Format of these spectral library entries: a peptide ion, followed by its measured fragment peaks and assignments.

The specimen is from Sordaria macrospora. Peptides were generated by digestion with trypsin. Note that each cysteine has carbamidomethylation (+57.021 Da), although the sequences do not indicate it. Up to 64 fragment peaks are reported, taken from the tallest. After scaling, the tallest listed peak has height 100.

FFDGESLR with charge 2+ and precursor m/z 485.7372
72.081	2	?
84.045	2	imm E-H2O
84.081	2	?
86.097	8	imm L/I
110.072	1	?
120.081	100	imm F
129.102	4	?
136.076	2	?
147.113	2	?
158.093	1	y1-NH3+
175.119	7	y1+
201.123	1	SL internal
203.102	2	?
215.139	2	?
235.108	1	FD-CO internal
263.102	2	FD internal
267.150	38	a2+
271.175	2	y2-NH3+
288.203	1	y2+
295.144	4	b2+
358.209	2	y3-NH3+
371.119	1	?
375.235	6	y3+
437.216	2	?
470.237	1	?
504.279	2	y4+
550.297	2	?
561.299	26	y5+
571.336	1	?
658.318	2	y6-H2O+
659.302	1	y6-NH3+
676.329	50	y6+
687.359	1	?
823.391	12	y7+
Chance of being right: 0.99

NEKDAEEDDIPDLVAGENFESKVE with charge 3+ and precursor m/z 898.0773
185.088	3	?
213.087	42	PD internal
216.134	12	SK internal
230.114	4	?
244.095	3	b2+
247.128	9	y2+
262.119	2	NF internal
298.176	7	?
326.171	37	DIP internal
375.224	8	y3+
391.160	4	ENF internal
397.248	9	?
425.240	13	PDLV internal
462.255	13	y4+
487.211	5	b4+
496.275	4	PDLVA internal
558.248	4	b5+
560.191	3	?
566.241	2	?
591.298	6	y5+
631.242	3	?
664.249	2	?
682.338	2	?
686.787	3	?
687.290	8	b6+
735.296	4	?
738.356	5	y6+
767.873	4	?
792.343	2	b14++
803.299	7	?
816.334	5	b7+
852.403	10	y7+
863.397	8	?
864.389	6	?
891.426	12	?
916.388	13	?
931.355	8	b8+
944.448	6	?
962.455	22	?
981.453	4	y8+
982.446	5	?
1028.380	8	b9-H2O+
1029.367	5	b9-NH3+
1038.475	42	y9+
1044.471	2	?
1046.391	85	b9+
1055.441	3	?
1072.481	3	?
1092.484	3	y10-NH3+
1109.513	54	y10+
1114.448	3	?
1131.470	6	?
1141.471	14	b10-H2O+
1143.449	3	?
1159.477	100	b10+
1208.566	19	y11+
1287.609	12	?
1371.565	20	b12+
1386.674	4	?
1470.605	5	?
1484.595	5	?
1485.649	3	?
1533.749	23	y14+
1584.718	3	?
Chance of being right: 0.99